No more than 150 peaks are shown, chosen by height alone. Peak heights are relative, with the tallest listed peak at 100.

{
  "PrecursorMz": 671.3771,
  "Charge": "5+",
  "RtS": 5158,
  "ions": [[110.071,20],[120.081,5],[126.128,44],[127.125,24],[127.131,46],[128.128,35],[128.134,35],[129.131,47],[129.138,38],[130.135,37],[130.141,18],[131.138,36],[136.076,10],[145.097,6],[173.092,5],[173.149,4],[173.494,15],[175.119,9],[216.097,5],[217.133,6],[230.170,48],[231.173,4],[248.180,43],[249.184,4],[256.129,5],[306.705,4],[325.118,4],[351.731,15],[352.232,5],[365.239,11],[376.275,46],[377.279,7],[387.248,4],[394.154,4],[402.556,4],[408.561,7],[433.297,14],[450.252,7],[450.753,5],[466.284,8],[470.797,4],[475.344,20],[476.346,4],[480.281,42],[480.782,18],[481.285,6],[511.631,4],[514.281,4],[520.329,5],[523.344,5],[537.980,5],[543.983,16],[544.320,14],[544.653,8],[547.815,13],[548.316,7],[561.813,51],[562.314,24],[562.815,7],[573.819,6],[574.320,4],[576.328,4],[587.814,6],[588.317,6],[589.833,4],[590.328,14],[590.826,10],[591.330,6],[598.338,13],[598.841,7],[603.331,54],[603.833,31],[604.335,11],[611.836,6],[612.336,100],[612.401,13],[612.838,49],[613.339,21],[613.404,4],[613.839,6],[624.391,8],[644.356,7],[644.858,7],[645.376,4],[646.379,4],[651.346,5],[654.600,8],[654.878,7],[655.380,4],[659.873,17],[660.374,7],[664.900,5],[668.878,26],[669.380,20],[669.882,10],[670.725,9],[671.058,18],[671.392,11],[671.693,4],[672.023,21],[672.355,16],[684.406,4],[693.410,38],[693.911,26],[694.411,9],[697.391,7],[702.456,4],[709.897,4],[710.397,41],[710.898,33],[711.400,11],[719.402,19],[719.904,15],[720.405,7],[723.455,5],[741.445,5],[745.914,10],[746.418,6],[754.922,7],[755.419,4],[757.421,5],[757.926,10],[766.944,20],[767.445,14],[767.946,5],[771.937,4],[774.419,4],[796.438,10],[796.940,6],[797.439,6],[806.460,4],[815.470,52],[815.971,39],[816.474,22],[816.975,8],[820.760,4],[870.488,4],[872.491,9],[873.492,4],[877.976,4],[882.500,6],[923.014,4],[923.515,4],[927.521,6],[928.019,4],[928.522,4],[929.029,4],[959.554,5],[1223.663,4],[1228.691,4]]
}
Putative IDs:
* [+229.1629]-K[+229.1629]DAGEYTITATNPFGTK[+229.1629]EEHVK[+229.1629] [confident, 99%]
Modified residues: a TMT 6/10/11-plex tag on the N-terminus, a TMT 6/10/11-plex tag on K1, a TMT 6/10/11-plex tag on K17 and a TMT 6/10/11-plex tag on K22 | Elemental formula: C139[13C]16H246N32[15N]4O45 | Share of listed intensity explained: 77% | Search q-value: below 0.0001 | Precursor neutral mass: 3351.849 Da
Peak identities: H immonium 110.071, F immonium 120.081, tag reporter 126.128, tag reporter 127.125, tag reporter 127.131, tag reporter 128.128, tag reporter 128.134, tag reporter 129.131, tag reporter 129.138, tag reporter 130.135, tag reporter 130.141, tag reporter 131.138, Y immonium 136.076, internal TA-CO 145.097, internal TA 173.092, internal TN 216.097, tag ion 230.170, tag ion isotope 231.173, y3^2+ 306.705, b2^2+ 351.731, b2^2+ isotope 352.232, y1 376.275, y1 isotope 377.279, b3^2+ 387.248, y2 475.344, y2 isotope 476.346, b5^2+ 480.281, b5^2+ isotope 480.782, b5^2+ 2nd isotope 481.285, y9^3+ 511.631, y10^3+ 543.983, y10^3+ isotope 544.320, y10^3+ 2nd isotope 544.653, b6^2+ 561.813, b6^2+ isotope 562.314, b6^2+ 2nd isotope 562.815, b7-H2O^2+ 603.331, b7-H2O^2+ isotope 603.833, b7-H2O^2+ 2nd isotope 604.335, b7^2+ 612.336, y3 612.401, b7^2+ isotope 612.838, b7^2+ 2nd isotope 613.339, y3 isotope 613.404, b7^2+ 3rd isotope 613.839, internal GTK[+229.1629]E 645.376, b8-H2O^2+ 659.873, b8-H2O^2+ isotope 660.374, y7^2+ 664.900, b8^2+ 668.878, b8^2+ isotope 669.380, b8^2+ 2nd isotope 669.882, y8-H2O^2+ 684.406, y8^2+ 693.410, y8^2+ isotope 693.911, y8^2+ 2nd isotope 694.411, b2 702.456, b9-H2O^2+ 710.397, b9-H2O^2+ isotope 710.898, b9-H2O^2+ 2nd isotope 711.400, b9^2+ 719.402, b9^2+ isotope 719.904, b9^2+ 2nd isotope 720.405, y4 741.445, b10-H2O^2+ 745.914, b10-H2O^2+ isotope 746.418, b10^2+ 754.922, b10^2+ isotope 755.419, y9^2+ 766.944, y9^2+ isotope 767.445, y9^2+ 2nd isotope 767.946, b11-H2O^2+ 796.438, b11-H2O^2+ isotope 796.940, b11-H2O^2+ 2nd isotope 797.439, y10-H2O^2+ 806.460, y10^2+ 815.470, y10^2+ isotope 815.971, y10^2+ 2nd isotope 816.474, y10^2+ 3rd isotope 816.975, y5 870.488, y11^2+ 872.491, y12^2+ 923.014, y12^2+ isotope 923.515, b5 959.554, b7 1223.663

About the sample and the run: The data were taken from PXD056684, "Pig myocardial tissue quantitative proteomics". Taxonomy: Sus scrofa domesticus. Sample details: strain: Large White; material: myocardial tissue. Enzymatic digestion was performed using trypsin. Spectra were acquired by HCD fragmentation; the instrument was Orbitrap Fusion.